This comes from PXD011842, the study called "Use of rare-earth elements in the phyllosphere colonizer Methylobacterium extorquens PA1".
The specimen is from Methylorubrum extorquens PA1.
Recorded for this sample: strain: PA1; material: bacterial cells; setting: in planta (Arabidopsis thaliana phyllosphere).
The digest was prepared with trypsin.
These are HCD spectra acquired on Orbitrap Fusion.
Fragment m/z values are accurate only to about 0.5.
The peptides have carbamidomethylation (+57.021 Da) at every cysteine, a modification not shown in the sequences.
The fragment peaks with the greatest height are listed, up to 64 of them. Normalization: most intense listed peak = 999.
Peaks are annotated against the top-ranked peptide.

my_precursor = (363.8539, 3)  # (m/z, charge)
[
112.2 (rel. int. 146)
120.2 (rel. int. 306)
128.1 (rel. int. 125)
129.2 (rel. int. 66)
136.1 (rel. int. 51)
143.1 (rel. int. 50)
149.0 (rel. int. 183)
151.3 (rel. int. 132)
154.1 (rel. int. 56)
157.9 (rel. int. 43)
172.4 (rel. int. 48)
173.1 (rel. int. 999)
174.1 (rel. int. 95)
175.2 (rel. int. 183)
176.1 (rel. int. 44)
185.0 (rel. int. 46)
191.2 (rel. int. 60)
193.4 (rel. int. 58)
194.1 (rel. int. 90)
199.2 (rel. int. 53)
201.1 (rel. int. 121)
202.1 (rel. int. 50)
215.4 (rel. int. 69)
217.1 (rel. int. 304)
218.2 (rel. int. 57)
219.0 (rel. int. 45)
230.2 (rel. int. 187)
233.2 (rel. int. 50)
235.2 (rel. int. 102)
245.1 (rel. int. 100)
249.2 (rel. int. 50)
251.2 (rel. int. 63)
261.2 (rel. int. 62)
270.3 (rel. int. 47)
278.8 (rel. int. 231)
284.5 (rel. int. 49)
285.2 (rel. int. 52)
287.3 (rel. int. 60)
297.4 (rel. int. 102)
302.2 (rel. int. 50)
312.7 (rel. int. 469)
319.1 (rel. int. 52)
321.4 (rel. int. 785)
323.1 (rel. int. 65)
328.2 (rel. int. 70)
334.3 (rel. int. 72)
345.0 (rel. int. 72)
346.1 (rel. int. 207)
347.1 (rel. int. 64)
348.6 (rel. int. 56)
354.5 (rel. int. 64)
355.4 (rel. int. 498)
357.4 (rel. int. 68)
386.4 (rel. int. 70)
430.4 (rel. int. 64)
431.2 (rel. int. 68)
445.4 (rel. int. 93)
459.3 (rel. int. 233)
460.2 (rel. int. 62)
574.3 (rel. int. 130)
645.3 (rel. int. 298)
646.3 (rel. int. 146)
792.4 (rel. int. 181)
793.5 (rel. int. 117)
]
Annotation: 120.2 [F immonium], 173.1 [a2], 175.2 [y1], 201.1 [b2], 230.2 [y3²⁺], 278.8 [y4-H2O²⁺], 297.4 [y7³⁺], 445.4 [y7²⁺ or b4], 459.3 [y3], 460.2 [y3 isotope], 574.3 [y4], 645.3 [y5], 646.3 [y5 isotope], 792.4 [y6], 793.5 [y6 isotope]
Likeliest peptide: SIPFADFHR
Reliability: high
Could also be: -
Calculated mass: 1088.5403 Da; Mass error: -0.4 ppm; Intensity explained: 39%; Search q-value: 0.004; Stretches of unproven order: S1-I2, F7-H8